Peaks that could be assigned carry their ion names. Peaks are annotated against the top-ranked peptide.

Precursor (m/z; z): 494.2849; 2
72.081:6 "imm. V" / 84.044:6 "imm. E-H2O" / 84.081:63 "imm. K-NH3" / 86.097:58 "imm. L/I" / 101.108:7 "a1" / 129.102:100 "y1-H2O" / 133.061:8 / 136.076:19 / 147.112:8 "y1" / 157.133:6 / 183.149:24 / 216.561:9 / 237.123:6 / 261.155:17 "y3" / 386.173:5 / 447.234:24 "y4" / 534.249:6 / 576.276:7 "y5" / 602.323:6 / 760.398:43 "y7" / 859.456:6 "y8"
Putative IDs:
* KVAIEWGGK: 99%
Modified residues: none
Formula: C46H74N12O12
Calculated mass: 986.5549 Da
Bonds covered: 6 of 8
Residues whose order the peaks leave open: A3-I4

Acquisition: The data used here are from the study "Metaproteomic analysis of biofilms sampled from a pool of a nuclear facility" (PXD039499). Sample details: organism: biofilm bacterial community (Sphingomonas, Caulobacter, Acidovorax); material: biofilm scraped from pool wall; setting: storage pool for radioactive materials in a nuclear facility. Peptides were produced with trypsin as the protease. Source instrument: Q Exactive HF.